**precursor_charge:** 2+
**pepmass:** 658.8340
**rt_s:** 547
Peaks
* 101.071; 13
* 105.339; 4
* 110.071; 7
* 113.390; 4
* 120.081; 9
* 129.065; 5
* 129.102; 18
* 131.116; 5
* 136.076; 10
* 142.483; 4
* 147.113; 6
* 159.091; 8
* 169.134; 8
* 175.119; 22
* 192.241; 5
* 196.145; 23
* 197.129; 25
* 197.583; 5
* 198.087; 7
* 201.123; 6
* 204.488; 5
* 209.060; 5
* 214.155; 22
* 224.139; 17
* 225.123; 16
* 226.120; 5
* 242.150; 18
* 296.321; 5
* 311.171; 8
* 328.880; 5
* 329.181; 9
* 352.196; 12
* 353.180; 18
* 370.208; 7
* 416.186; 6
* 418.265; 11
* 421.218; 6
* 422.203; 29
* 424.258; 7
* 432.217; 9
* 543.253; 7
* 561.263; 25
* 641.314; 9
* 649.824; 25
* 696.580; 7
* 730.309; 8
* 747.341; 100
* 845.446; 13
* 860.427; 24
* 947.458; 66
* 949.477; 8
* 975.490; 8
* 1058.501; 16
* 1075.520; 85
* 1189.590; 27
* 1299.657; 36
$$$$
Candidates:
#1 QLQSIWEQER	0.99
Modified residues: none
Formula: C57H89N17O19
Calculated mass: 1315.6521 Da
Precursor error: +1.0 ppm
Explained intensity: 63%
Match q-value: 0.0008
Residues whose order the peaks leave open: Q1-L2, Q8-E9
Marked peaks: 175.119 [y1], 432.217 [y3], 561.263 [y4], 747.341 [y5], 860.427 [y6], 947.458 [y7], 1075.520 [y8], 242.150 [b2], 370.208 [b3], 543.253 [y4-H2O], 730.309 [y5-NH3], 422.203 [y6-NH3²⁺], 224.139 [b2-H2O], 225.123 [b2-NH3], 352.196 [b3-H2O], 353.180 [b3-NH3], 101.071 [a1], 214.155 [a2], 649.824 [parent-H2O²⁺], 201.123 [int. SI], 311.171 [int. LQS-H2O], 329.181 [int. LQS], 159.091 [immonium W]

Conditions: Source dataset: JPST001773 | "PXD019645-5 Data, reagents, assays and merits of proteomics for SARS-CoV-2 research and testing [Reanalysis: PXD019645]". Digestion enzyme: trypsin. Analysis was carried out on Orbitrap Fusion Lumos.